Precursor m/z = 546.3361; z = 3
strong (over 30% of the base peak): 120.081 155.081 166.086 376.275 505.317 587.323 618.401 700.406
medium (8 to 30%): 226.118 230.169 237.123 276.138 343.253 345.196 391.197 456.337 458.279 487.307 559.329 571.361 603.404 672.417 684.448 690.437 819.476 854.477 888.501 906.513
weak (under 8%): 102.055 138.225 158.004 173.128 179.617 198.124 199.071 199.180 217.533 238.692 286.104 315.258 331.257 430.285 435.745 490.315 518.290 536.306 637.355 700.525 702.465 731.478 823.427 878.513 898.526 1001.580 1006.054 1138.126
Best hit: (tmt)-ILFSESLIEK(tmt)
Posterior probability: 0.99
Close rivals: n/a
Formula: C71[13C]8H131N13[15N]2O21 | Calculated mass: 1635.9853 Da | Precursor mass error: +0.7 ppm | Matched intensity: 41% | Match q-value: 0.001 | Taxon: Gallus gallus | Residues whose order the peaks leave open: none
Annotated peaks:
y1 376.275
y2 505.317
y3 618.401
y4 731.478
b1 343.253
b2 456.337
b3 603.404
b4 690.437
b5 819.476
b6 906.513
y2-H2O 487.307
b6-H2O 888.501
b7-H2O 1001.580
a1 315.258
a6 878.513
E immonium 102.055
F immonium 120.081
tag ion 230.169

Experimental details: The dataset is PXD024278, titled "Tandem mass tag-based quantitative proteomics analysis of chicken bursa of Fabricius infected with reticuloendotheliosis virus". Biological source: Gallus gallus. Sample details: strain: specific-pathogen-free chicken; material: bursa of Fabricius; fraction: 5. Digestion was done with trypsin. Peptides were fragmented with HCD and the spectra were recorded on Q Exactive Plus.